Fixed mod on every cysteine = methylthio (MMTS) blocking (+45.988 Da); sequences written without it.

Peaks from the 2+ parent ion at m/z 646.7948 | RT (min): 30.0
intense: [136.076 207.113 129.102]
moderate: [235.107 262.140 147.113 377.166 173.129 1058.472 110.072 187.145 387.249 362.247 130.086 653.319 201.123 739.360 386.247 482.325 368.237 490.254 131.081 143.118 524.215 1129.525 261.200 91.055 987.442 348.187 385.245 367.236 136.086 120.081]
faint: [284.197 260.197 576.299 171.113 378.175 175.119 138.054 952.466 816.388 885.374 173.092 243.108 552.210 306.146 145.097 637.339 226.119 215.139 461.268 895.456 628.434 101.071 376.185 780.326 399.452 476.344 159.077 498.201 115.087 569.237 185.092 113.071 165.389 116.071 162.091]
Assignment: YAAGNYYIN[Deamidated]DK - 99%
Modified residues: deamidation on N9 | Molecular formula: C59H81N13O20 | Precursor error: +2.3 ppm | Explained intensity: 55% | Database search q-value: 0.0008 | Protein: L-glutamate gamma-semialdehyde dehydrogenase (LOC103514504, A0A3Q0J968) | Observed mass: 1291.575 Da | Residues whose order the peaks leave open: G4-N5
What each peak is:
mz,ion
136.08,Y immonium
207.11,a2
129.10,y1-H2O
235.11,b2
262.14,y2
147.11,y1
377.17,y3
1058.47,y9
130.09,y1-NH3
653.32,y5
490.25,y4
1129.53,y10
987.44,y8
816.39,y6
243.11,int AGN
306.15,b3
498.20,int GNYY

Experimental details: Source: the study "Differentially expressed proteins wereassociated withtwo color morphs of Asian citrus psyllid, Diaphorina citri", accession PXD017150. Organism(s): Diaphorina citri. The enzyme used for digestion was trypsin. The experiment used Q Exactive as its mass spectrometer.